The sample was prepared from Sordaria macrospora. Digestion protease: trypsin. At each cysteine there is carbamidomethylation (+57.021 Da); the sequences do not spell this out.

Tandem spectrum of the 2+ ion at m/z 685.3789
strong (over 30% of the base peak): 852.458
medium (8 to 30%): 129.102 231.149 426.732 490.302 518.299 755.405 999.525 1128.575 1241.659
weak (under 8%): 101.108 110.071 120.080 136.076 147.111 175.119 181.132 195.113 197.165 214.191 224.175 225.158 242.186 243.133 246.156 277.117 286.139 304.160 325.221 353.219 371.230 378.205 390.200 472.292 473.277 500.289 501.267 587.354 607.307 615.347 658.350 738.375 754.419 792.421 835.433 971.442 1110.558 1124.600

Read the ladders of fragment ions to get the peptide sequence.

The precursor m/z of 685.3789 at charge 2+ translates to a neutral mass of 1368.743 Da.

The y series is read from the C-terminus and starts from water plus a proton (19.018):
y1 175.119: +156.101 = R
y2 246.156: +71.037 = A
y ion 658.350: +412.194 = a gap (residues unknown)
y ion 755.405: +97.055 = P
y ion 852.458: +97.053 = P
y ion 999.525: +147.067 = F
y ion 1128.575: +129.050 = E
y ion 1241.659: +113.084 = L/I
Subtract the last y ion from the whole peptide (MH+): 128.09 = K

The b ladder begins at 1.007 (a proton) and is read from the N-terminus:
b2 242.186: +241.179 = possibly K + L/I
b3 371.230: +129.044 = E
b4 518.299: +147.069 = F
b5 615.347: +97.048 = P
b ion 1124.600: +509.253 = a gap (residues unknown)
Interval from the last b ion to the full peptide (MH+ less H2O): 227.14 = possibly A + R, or L/I + N, or Q + V

That gives KLEFPP(412.194 Da)AR; these steps do not settle the rest. L is written for L/I.

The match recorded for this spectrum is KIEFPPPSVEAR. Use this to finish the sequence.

PSVE accounts for the 412.194 gap (calc. 412.196).
Whole peptide: calculated 1368.740 Da, measured 1368.743.

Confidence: 99%
Matched peaks: 101.108 = a1+, 120.080 = Imm-F, 175.119 = y1+, 195.113 = internal PP, 214.191 = a2+, 224.175 = b2-H2O+, 225.158 = b2-NH3+, 242.186 = b2+, 243.133 = internal IE, 246.156 = y2+, 277.117 = internal EF, 353.219 = b3-H2O+, 371.230 = b3+, 378.205 = y7++, 390.200 = internal IEF, 426.732 = y8++, 490.302 = a4+, 500.289 = b4-H2O+, 501.267 = b4-NH3+, 518.299 = b4+, 587.354 = a5+, 607.307 = internal PPPSVE, 615.347 = b5+, 658.350 = y6+, 738.375 = y7-NH3+, 755.405 = y7+, 792.421 = b7-NH3+, 835.433 = y8-NH3+, 852.458 = y8+, 999.525 = y9+, 1110.558 = y10-H2O+, 1124.600 = b10+, 1128.575 = y10+, 1241.659 = y11+